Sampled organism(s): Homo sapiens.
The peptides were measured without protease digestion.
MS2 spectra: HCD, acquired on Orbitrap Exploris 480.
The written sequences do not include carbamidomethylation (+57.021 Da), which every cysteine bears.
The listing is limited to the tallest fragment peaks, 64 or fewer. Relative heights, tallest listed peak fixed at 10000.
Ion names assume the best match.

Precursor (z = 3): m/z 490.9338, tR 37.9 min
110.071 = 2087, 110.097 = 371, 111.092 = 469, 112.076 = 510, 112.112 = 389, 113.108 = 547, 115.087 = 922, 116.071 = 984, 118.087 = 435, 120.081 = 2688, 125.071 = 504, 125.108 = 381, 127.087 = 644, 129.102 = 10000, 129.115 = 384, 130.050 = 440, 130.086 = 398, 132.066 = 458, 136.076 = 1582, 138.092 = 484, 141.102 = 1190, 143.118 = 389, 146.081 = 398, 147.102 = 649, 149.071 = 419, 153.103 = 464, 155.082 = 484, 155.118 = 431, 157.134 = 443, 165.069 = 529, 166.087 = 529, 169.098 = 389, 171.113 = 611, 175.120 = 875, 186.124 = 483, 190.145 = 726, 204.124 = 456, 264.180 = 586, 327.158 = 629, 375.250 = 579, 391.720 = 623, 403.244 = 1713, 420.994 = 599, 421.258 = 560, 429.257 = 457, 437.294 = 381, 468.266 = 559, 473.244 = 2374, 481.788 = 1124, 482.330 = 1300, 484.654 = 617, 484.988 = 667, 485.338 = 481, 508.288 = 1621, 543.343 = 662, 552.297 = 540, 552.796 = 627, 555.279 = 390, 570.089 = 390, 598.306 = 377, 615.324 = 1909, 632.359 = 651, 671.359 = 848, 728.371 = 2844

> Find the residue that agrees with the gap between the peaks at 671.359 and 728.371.
For a gap of 57.012, the match is glycine (G), with residue mass 57.021.

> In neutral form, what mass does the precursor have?
In daltons, 1469.780, from (m/z − 1.00728) × 3.

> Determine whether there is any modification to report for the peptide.
None to report.

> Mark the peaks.
- y1 +R, 175.12
- y3 +FV, 421.26
- y4 +S, 508.29
- y5 +Y, 671.36
- y6 +G, 728.37
- b3 +RVF, 403.24
- b5 +PD, 615.32
- b2-NH3^2, 120.08
- b5-NH3, 598.31
- b7-H2O^2, 391.72
- b8-H2O^2, 473.24
- a1, 129.12
- a3, 375.25
- immonium Y, 136.08

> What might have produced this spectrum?
1. RVFPDKGYSFVR | 99%

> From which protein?
Cytotoxic granule associated RNA binding protein TIA1 (TIA1, P31483), residues 244 to 255.